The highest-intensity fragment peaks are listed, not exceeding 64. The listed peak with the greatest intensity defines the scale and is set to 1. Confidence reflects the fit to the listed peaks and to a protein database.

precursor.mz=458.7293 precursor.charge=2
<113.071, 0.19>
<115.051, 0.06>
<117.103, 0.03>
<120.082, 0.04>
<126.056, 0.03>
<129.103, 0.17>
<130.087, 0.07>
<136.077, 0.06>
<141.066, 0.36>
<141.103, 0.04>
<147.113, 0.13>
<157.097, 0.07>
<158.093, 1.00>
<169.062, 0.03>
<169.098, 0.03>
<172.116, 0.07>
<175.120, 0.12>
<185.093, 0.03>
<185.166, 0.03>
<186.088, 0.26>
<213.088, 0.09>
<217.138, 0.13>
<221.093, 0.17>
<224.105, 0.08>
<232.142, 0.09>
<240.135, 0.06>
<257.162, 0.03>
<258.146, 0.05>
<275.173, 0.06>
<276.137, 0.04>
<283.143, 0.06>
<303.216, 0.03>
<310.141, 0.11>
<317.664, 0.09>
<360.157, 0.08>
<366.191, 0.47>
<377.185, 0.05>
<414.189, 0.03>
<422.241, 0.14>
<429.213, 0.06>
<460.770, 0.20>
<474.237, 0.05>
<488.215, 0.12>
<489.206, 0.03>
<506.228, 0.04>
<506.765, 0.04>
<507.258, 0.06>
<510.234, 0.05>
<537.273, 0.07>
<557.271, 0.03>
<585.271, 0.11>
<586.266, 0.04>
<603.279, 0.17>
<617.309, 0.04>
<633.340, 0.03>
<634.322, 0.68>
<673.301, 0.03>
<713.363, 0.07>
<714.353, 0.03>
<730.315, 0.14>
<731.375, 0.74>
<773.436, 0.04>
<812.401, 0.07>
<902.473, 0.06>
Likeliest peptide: NAPPDFQK
ID confidence: almost certain
Chemical formula: C41H61N11O13
Calculated mass: 915.4450 Da
Precursor error: -1.1 ppm
Matched intensity: 63%
Bonds covered: 6 of 7
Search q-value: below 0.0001
Order taken from the database: N1-A2
Matched peaks: 147.113: y(1) | 275.173: y(2) | 422.241: y(3) | 537.273: y(4) | 634.322: y(5) | 317.664: y(5)^2+ | 731.375: y(6) | 366.191: y(6)^2+ | 186.088: b(2) | 283.143: b(3) | 129.103: y(1)-H2O | 130.087: y(1)-NH3 | 257.162: y(2)-H2O | 258.146: y(2)-NH3 | 713.363: y(6)-H2O | 714.353: y(6)-NH3 | 169.062: b(2)-NH3 | 158.093: a(2) | 141.103: AP-CO internal | 169.098: AP internal | 185.093: PD-CO internal | 213.088: PD internal | 276.137: FQ internal | 310.141: PPD internal | 360.157: PDF internal | 488.215: PDFQ internal | 585.271: PPDFQ internal | 120.082: imm F

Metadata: Protease for the digest: trypsin. MS2 fragmentation method: HCD.